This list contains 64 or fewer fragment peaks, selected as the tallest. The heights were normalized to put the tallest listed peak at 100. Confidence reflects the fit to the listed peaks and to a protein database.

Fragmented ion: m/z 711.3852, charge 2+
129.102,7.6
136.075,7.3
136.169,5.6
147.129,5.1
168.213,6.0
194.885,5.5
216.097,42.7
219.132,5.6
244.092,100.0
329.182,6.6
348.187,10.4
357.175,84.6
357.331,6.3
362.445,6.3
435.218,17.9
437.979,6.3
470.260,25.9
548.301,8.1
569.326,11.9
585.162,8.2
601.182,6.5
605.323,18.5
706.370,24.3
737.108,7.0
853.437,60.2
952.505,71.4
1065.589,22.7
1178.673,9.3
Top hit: (cam)-DALIVFTGLSGSGK (prob. 70%)
Observed mass: 1420.756 Da
Fragment matches: 244.092 [b2]; 357.175 [b3]; 952.505 [y10]; 853.437 [y9]; 216.097 [a2]; 470.260 [b4]; 706.370 [y8]; 1065.589 [y11]; 605.323 [y7]; 435.218 [y5]; 569.326 [b5]; 348.187 [y4]; 1178.673 [y12]; 548.301 [y6]; 129.102 [y1-H2O]; 329.182 [a3]

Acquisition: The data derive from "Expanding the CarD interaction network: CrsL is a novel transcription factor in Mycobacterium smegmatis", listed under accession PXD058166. Sample origin: Mycolicibacterium smegmatis. Sample conditions: material: cells; genotype: CarD-FLAG; treatment: anhydrotetracycline induction; dose: 1 ng/mL anhydrotetracycline; time: exponential phase (6 h); medium: Middlebrook 7H9 with 0.2% glycerol and 0.05% Tween 80; extract: anti-FLAG immunoprecipitation eluate. The proteins underwent trypsin digestion. Run on Orbitrap Fusion Lumos, fragmented with HCD.